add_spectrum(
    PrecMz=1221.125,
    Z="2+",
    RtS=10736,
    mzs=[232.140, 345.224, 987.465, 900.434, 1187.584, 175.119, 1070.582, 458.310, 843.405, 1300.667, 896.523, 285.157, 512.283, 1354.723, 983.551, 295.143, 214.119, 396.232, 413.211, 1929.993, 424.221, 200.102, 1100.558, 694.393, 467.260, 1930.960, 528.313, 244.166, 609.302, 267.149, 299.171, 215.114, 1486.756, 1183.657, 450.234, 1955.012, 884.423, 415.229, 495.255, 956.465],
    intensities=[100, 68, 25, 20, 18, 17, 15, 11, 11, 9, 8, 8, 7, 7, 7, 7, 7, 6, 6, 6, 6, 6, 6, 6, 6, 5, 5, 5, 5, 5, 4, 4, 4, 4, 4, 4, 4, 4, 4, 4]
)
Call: GGVAQVSIQDSVISLSGPHC[Trioxidation]IIGR
Estimated confidence: 90%
Alternatives: nothing close
PTMs: trioxidation on C20 | Molecular formula: C102H173N31O36S | Monoisotopic mass: 2440.2380 Da | Observed mass: 2440.235 Da
Annotation: 175.119 -> y1 | 200.102 -> internal AQ | 214.119 -> b3 | 215.114 -> y2-NH3 | 232.140 -> y2 | 267.149 -> b4-H2O | 285.157 -> b4 | 299.171 -> internal VAQ | 345.224 -> y3 | 413.211 -> b5 | 458.310 -> y4 | 495.255 -> b6-NH3 | 512.283 -> b6 | 609.302 -> y5 | 694.393 -> b8-H2O | 843.405 -> y7 | 900.434 -> y8 | 987.465 -> y9 | 1100.558 -> y10 | 1187.584 -> y11 | 1300.667 -> y12 | 1486.756 -> y14 | 1929.993 -> y18

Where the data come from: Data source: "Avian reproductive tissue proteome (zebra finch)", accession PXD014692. Material from Taeniopygia guttata was analysed. Sample conditions: run type: fraction series; extract: RIPA buffer protein extract, SDS-PAGE in-gel tryptic digest. The peptides result from digestion with trypsin. Instrument: Q Exactive; fragmentation: HCD.